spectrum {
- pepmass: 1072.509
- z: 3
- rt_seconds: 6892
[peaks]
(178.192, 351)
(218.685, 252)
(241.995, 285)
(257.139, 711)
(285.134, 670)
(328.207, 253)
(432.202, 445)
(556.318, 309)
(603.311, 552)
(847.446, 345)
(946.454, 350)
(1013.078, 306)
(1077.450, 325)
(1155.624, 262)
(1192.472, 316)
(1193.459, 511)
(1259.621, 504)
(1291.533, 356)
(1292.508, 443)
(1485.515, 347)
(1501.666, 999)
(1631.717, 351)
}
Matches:
- HFFLSQWIAEPTKEPIVDEDDDVAEER - probable
Modified residues: none | Calculated monoisotopic mass: 3214.5095 Da | Explained intensity: 57% | Bonds covered: 9 of 26 | From protein: Retinal-specific phospholipid-transporting ATPase ABCA4 (ABCA4, P78363) | Residues: 1899-1925 | Species: Homo sapiens | Residues whose order the peaks leave open: H1-F2, L4-W7, I8-E10, P11-E14, P15-I16, E19-D22, V23-R27
Fragment assignments:
257.139 a_2
285.134 b_2
432.202 b_3
603.311 y_5
946.454 b_7
1077.450 y_9
1192.472 y_10
1259.621 b_10
1291.533 y_11
1501.666 y_13

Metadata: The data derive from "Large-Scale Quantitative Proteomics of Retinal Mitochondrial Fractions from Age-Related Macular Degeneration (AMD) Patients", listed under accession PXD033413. Biological source: Homo sapiens. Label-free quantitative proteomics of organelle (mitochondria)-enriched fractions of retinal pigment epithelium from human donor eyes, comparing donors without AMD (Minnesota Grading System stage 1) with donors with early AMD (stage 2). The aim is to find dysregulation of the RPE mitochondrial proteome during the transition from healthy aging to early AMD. Digestion of the proteins employed trypsin. Note that the instrument was Orbitrap Fusion Lumos.